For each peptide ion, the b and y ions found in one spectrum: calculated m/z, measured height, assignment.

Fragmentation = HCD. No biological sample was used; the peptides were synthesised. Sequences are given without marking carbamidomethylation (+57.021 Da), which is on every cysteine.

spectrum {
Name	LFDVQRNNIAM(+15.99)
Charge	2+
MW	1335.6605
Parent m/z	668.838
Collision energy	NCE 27
| mass/charge | int | annotation |
| ----- | ----- | ----- |
| 166.053 | 10000 | y1 |
| 237.090 | 4500 | y2 |
| 261.160 | 1300 | b2 |
| 350.174 | 400 | y3 |
| 376.187 | 1600 | b3 |
| 475.255 | 400 | b4 |
| 494.254 | 1200 | b8^2 |
| 550.796 | 500 | b9^2 |
| 612.296 | 500 | y10^2 |
| 734.361 | 900 | y6 |
| 862.420 | 1801 | y7 |
| 961.488 | 700 | y8 |
| 987.501 | 1300 | b8 |
| 1076.515 | 3501 | y9 |
| 1100.585 | 3201 | b9 |
| 1171.622 | 2900 | b10 |
}

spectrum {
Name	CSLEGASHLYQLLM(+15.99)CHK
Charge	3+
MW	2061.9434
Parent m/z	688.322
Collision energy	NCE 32
| mass/charge | int | annotation |
| ----- | ----- | ----- |
| 147.113 | 2300 | y1 |
| 248.070 | 10000 | b2 |
| 284.172 | 2300 | y2 |
| 361.154 | 5000 | b3 |
| 421.677 | 2100 | b8^2 |
| 444.202 | 2700 | y3 |
| 473.236 | 500 | y7^2 |
| 478.219 | 900 | b9^2 |
| 490.197 | 1400 | b4 |
| 554.768 | 400 | y8^2 |
| 591.238 | 3201 | y4 |
| 611.310 | 700 | y9^2 |
| 623.780 | 900 | b11^2 |
| 679.839 | 2600 | y10^2 |
| 704.322 | 3201 | y5 |
| 723.355 | 2200 | y11^2 |
| 758.874 | 800 | y12^2 |
| 787.384 | 9199 | y13^2 |
| 817.406 | 3101 | y6 |
| 842.346 | 800 | b8 |
| 851.906 | 6401 | y14^2 |
| 908.448 | 6401 | y15^2 |
| 945.464 | 2100 | y7 |
| 951.964 | 2500 | y16^2 |
| 955.430 | 400 | b9 |
| 1108.528 | 4800 | y8 |
| 1118.494 | 600 | b10 |
| 1221.612 | 2600 | y9 |
| 1246.552 | 500 | b11 |
}

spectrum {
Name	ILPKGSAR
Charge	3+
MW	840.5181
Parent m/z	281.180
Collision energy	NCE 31
| mass/charge | int | annotation |
| ----- | ----- | ----- |
| 175.119 | 2000 | y1 |
| 259.656 | 900 | y5^2 |
| 308.182 | 2200 | y6^2 |
| 333.188 | 400 | y3 |
| 390.210 | 10000 | y4 |
| 518.305 | 8198 | y5 |
| 615.357 | 1400 | y6 |
}

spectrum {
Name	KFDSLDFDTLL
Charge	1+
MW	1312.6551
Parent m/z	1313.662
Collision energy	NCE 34
| mass/charge | int | annotation |
| ----- | ----- | ----- |
| 245.186 | 200 | y2 |
| 276.171 | 1200 | b2 |
| 346.234 | 100 | y3 |
| 391.198 | 4600 | b3 |
| 478.230 | 1200 | b4 |
| 591.314 | 5000 | b5 |
| 608.329 | 200 | y5 |
| 706.341 | 10000 | b6 |
| 853.409 | 4199 | b7 |
| 968.436 | 7500 | b8 |
| 1069.484 | 3301 | b9 |
| 1182.568 | 3701 | b10 |
}